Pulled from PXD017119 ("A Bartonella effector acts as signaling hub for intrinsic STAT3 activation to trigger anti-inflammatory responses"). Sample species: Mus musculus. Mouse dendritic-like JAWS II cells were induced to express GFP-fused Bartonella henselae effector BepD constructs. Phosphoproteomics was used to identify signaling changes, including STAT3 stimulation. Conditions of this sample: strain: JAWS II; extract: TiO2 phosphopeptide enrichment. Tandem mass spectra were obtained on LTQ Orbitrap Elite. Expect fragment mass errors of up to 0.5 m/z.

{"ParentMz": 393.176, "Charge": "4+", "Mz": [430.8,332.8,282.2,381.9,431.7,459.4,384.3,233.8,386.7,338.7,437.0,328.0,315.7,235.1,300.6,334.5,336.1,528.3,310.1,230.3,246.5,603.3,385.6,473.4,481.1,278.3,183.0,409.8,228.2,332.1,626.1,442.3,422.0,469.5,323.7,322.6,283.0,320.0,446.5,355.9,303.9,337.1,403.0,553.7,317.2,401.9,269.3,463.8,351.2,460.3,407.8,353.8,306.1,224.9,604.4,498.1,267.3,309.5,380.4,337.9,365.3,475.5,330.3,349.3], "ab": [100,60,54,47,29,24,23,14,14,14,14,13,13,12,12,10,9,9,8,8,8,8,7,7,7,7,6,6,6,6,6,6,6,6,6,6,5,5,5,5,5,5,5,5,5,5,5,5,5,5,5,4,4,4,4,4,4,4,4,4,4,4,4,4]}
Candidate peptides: {"RAHTDEPHS[+79.9663]PQSK": "leaning, 80%", "RAHT[+79.9663]DEPHSPQSK": "doubtful, 10%"}
Localization is not certain.
Source protein: Zinc phosphodiesterase ELAC protein 2 (Elac2, Q80Y81)
Position in protein: 807-819
Fragment assignments under the best match: 459.4 y4, 230.3 y4++, 430.8 y7++, 228.2 b2, 233.8 b4++, 315.7 b8+++, 528.3 y5-H3PO4, 381.9 y7-H3PO4++ or y6++, 460.3 y4 iso1